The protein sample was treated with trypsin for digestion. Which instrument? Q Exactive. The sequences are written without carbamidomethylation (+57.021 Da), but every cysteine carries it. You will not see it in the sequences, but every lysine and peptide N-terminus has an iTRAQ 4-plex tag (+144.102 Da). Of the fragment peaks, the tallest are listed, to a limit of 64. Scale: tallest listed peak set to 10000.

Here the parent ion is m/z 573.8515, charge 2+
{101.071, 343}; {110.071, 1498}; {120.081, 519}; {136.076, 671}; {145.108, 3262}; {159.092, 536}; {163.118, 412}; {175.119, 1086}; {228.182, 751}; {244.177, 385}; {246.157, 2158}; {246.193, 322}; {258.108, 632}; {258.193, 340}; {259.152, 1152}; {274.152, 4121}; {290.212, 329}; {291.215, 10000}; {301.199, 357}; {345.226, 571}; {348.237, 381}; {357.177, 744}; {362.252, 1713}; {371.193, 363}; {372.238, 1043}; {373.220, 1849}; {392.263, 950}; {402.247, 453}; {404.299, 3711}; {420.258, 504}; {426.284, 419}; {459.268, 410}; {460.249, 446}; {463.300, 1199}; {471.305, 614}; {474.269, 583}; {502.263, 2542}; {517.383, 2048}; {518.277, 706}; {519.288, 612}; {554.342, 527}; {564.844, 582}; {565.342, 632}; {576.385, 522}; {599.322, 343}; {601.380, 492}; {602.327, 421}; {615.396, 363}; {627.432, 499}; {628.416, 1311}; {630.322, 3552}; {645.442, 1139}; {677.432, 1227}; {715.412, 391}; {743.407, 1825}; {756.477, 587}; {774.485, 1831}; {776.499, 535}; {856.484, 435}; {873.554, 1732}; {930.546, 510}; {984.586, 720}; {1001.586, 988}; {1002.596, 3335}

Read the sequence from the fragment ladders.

For precursor m/z 573.8515 and charge 2+: neutral mass 1145.688 Da.

y series read C-terminus first; origin at water plus a proton (19.018):
y1 291.215: +272.197 = K(+144.10)
y2 404.299: +113.084 = L/I
y3 517.383: +113.084 = L/I
y4 645.442: +128.059 = Q
y5 774.485: +129.043 = E
y6 873.554: +99.069 = V
From the last y ion to the whole peptide (MH+): 273.14 = E with the terminal +144.10

b ions read from the N-terminal end; the starting point is a proton (1.007):
b1 274.152: +273.145 = E with the terminal +144.10
b2 373.220: +99.068 = V
b3 502.263: +129.043 = E
b4 630.322: +128.059 = Q
b5 743.407: +113.085 = L/I
b6 856.484: +113.077 = L/I
Whole peptide (MH+, less water) minus the last b ion: 272.20 = K(+144.10)

The peptide matched here is EVEQLIK; its mass is calculated as 1145.690 Da. These steps cannot tell L from I.

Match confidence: very strong, 99%
Assigned peaks:
101.071: Q immonium
145.108: whole tag
246.157: a1
258.108: internal-EQ
274.152: b1
291.215: y1
345.226: a2
357.177: internal-VEQ
371.193: internal-EQL
373.220: b2
404.299: y2
474.269: a3
502.263: b3
517.383: y3
564.844: p-H2O++
565.342: p-NH3++
602.327: a4
627.432: y4-H2O
628.416: y4-NH3
630.322: b4
645.442: y4
715.412: a5
743.407: b5
756.477: y5-H2O
774.485: y5
856.484: b6
873.554: y6